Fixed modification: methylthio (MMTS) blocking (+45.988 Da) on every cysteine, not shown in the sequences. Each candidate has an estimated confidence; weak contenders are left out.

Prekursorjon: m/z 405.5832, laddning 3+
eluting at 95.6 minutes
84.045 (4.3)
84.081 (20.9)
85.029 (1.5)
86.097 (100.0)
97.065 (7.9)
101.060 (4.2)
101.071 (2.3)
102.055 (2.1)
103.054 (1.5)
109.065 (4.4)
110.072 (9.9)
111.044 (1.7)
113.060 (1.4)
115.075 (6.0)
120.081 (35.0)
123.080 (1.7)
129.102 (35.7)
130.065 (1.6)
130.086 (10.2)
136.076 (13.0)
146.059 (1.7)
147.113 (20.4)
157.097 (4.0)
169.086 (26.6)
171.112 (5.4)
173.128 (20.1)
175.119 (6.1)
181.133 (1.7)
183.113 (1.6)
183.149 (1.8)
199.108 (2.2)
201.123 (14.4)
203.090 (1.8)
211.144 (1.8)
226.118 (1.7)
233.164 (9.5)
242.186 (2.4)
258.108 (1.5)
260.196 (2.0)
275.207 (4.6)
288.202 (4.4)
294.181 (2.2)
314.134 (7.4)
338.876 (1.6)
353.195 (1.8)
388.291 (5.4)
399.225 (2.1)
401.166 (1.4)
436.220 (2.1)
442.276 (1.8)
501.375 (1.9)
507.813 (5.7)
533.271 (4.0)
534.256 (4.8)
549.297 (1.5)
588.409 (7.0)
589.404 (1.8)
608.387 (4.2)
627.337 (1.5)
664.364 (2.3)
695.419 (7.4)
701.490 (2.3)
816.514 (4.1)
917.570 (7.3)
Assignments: y1 (147.113), y2 (275.207), y3 (388.291), y4 (501.375), y5 (588.409), y6 (701.490), y7 (816.514), y8 (917.570), y9^2 (507.813), y9^3 (338.876), b2 (201.123), b4 (399.225), b6 (627.337), y1-18 (129.102), y1-17 (130.086), b2-18 (183.113), a2 (173.128), internal PT-28 (171.112), internal PT (199.108), internal LK (242.186), internal PTD (314.134), internal SPTD (401.166), immonium K-17 (84.081), immonium L/I (86.097)
Candidate sequences:
#1 ISPTDISLLKK | confident
Elemental formula: C55H99N13O17
Theoretical neutral mass: 1213.7282 Da
Mass error: -0.3 ppm
Bonds covered: 9 of 10
Protein: AP-1 accessory protein LAA1 (LAA1, P39526)
Position in protein: 1731-1741
Species: Saccharomyces cerevisiae
Measured neutral mass: 1213.728 Da
Stretches of unproven order: I1-S2

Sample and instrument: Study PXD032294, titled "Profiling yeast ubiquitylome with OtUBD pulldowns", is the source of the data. Material from Saccharomyces cerevisiae was analysed. Experimental condition: material: whole cell lysate, affinity pulldown eluate; medium: YPD; time: mid-exponential phase. The digesting enzyme was trypsin. Acquisition instrument: Q Exactive.